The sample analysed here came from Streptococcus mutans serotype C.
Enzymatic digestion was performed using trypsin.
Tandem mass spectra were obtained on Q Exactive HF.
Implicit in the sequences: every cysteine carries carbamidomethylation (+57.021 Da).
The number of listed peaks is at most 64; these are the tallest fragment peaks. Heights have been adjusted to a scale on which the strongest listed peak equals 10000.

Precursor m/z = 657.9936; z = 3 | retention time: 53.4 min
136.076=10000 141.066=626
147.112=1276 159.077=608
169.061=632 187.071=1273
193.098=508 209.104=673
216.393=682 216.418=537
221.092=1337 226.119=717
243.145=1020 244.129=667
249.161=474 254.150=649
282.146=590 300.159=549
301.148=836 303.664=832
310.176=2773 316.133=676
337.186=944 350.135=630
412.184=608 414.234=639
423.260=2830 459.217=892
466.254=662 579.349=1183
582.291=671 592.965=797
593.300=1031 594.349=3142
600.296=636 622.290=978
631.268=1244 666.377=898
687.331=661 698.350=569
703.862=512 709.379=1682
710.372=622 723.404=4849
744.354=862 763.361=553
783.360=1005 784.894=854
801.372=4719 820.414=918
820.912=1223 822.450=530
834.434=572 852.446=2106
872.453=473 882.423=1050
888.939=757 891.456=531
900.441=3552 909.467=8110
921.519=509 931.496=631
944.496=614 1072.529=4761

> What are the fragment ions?
147.11 → y1 +K
310.18 → y2 +Y
423.26 → y3 +I
579.35 → y5 +GV
666.38 → y6 +S
723.40 → y7 +G
852.45 → y8 +E
909.47 → y9 +G
1072.53 → y10 +Y
243.15 → b2 +NK
459.22 → b4 +SE
631.27 → b6 +DG
744.35 → b7 +L
801.37 → b8 +G
900.44 → b9 +V
834.43 → y8-H2O
891.46 → y9-H2O
226.12 → b2-NH3
783.36 → b8-H2O
882.42 → b9-H2O
159.08 → int. GE-CO
169.06 → int. GE-H2O
187.07 → int. GE
193.10 → int. YG-CO
221.09 → int. YG
244.13 → int. SGV
301.15 → int. GSGV
350.14 → int. YGE
136.08 → Imm-Y

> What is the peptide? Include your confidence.
NKSEDGLGVYGEGSGVIYK - 99%

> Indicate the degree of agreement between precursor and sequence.
The calculated value is m/z 657.9935, and the resulting error is +0.2 ppm.

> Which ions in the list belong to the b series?
b2, b4, b6, b7, b8 and b9.

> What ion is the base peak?
m/z 136.076 is due to Imm-Y, that is, the immonium ion of tyrosine.